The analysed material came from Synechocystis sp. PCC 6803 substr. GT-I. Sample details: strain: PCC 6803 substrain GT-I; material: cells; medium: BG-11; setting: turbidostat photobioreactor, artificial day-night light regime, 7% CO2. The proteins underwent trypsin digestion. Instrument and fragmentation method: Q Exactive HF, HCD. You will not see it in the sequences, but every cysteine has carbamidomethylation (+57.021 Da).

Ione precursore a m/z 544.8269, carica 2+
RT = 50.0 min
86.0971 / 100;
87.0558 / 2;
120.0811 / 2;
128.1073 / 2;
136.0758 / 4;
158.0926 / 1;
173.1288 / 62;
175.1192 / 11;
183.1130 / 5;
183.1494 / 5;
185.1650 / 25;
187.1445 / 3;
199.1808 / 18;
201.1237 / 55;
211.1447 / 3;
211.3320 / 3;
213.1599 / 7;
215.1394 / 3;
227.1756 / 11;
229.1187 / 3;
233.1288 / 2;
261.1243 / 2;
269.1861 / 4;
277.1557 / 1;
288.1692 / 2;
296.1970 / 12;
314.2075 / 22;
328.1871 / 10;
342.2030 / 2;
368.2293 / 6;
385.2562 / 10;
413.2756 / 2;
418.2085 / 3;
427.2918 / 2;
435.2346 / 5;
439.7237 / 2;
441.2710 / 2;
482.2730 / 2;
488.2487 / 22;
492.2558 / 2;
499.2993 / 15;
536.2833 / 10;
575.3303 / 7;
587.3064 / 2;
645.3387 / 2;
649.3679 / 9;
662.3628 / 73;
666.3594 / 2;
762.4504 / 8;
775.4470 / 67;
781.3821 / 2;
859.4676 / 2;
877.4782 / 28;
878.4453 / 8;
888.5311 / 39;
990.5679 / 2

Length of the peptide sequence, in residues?
Number of residues: 9.

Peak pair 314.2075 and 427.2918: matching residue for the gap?
Observed difference: 113.0843. Matching residue: leucine or isoleucine (L/I). Residue mass: 113.0841.

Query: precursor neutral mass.
1087.639 Da, which is the difference m/z − 1.00728 multiplied by 2.

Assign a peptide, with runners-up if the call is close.
  SLILYNPLR, probability 0.99

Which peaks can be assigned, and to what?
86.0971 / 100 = L/I immonium;
87.0558 / 2 = N immonium;
120.0811 / 2 = ?;
128.1073 / 2 = ?;
136.0758 / 4 = Y immonium;
158.0926 / 1 = y1-17;
173.1288 / 62 = a2;
175.1192 / 11 = y1;
183.1130 / 5 = b2-18;
183.1494 / 5 = internal PL-28;
185.1650 / 25 = ?;
187.1445 / 3 = ?;
199.1808 / 18 = internal LI-28;
201.1237 / 55 = b2;
211.1447 / 3 = internal PL;
211.3320 / 3 = ?;
213.1599 / 7 = ?;
215.1394 / 3 = ?;
227.1756 / 11 = internal LI;
229.1187 / 3 = ?;
233.1288 / 2 = ?;
261.1243 / 2 = ?;
269.1861 / 4 = ?;
277.1557 / 1 = internal LY;
288.1692 / 2 = ?;
296.1970 / 12 = b3-18;
314.2075 / 22 = b3;
328.1871 / 10 = ?;
342.2030 / 2 = ?;
368.2293 / 6 = y3-17;
385.2562 / 10 = y3;
413.2756 / 2 = ?;
418.2085 / 3 = ?;
427.2918 / 2 = b4;
435.2346 / 5 = ?;
439.7237 / 2 = ?;
441.2710 / 2 = ?;
482.2730 / 2 = y4-17;
488.2487 / 22 = internal LYNP;
492.2558 / 2 = ?;
499.2993 / 15 = y4;
536.2833 / 10 = ?;
575.3303 / 7 = ?;
587.3064 / 2 = ?;
645.3387 / 2 = y5-17;
649.3679 / 9 = ?;
662.3628 / 73 = y5;
666.3594 / 2 = ?;
762.4504 / 8 = ?;
775.4470 / 67 = y6;
781.3821 / 2 = ?;
859.4676 / 2 = ?;
877.4782 / 28 = ?;
878.4453 / 8 = ?;
888.5311 / 39 = y7;
990.5679 / 2 = ?
Probable second peptide in the scan: VIDLLTPYR [z=2] - b2 213.1599, b3 328.1871, y3 435.2346, b4 441.2710, y4 536.2833, y5 649.3679, y6 762.4504, y7 877.4782, y8 990.5679